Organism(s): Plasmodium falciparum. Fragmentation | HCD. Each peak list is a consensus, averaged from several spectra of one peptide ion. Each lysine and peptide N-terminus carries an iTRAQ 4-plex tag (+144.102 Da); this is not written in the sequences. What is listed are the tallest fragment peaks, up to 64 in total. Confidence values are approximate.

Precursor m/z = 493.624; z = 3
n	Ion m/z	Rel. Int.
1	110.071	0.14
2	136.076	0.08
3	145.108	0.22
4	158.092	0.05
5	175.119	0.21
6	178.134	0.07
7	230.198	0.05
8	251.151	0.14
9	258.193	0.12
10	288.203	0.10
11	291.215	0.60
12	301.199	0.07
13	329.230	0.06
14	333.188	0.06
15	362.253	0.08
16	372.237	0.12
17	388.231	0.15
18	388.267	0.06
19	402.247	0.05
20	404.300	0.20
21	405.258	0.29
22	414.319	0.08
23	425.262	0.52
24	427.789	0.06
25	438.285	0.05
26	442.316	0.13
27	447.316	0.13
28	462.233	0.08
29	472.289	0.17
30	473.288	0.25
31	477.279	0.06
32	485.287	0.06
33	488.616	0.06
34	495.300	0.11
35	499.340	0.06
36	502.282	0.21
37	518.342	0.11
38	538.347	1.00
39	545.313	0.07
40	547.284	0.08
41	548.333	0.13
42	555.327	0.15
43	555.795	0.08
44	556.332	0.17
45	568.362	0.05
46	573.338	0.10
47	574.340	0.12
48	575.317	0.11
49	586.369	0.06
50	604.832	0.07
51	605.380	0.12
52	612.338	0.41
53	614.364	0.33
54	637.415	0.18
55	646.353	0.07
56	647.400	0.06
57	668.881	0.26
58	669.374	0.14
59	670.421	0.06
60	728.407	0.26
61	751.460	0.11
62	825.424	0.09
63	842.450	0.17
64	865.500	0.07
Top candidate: LNEINNVLHIR
Posterior probability: 0.99
Modified residues: only the fixed ones
Theoretical neutral mass: 1477.8487 Da
Share of listed intensity explained: 45%
Bond coverage: 9 of 10
Stretches of unproven order: E3-I4
Ions assigned:
175.119  y1
288.203  y2
425.262  y3
538.347  y4
637.415  y5
751.460  y6
865.500  y7
258.193  b1
372.237  b2
614.364  b4
728.407  b5
842.450  b6
158.092  y1-NH3
545.313  y9-H2O^2
825.424  b6-NH3
230.198  a1
473.288  a3
586.369  a4
251.151  int. LH
110.071  imm(H)
145.108  intact tag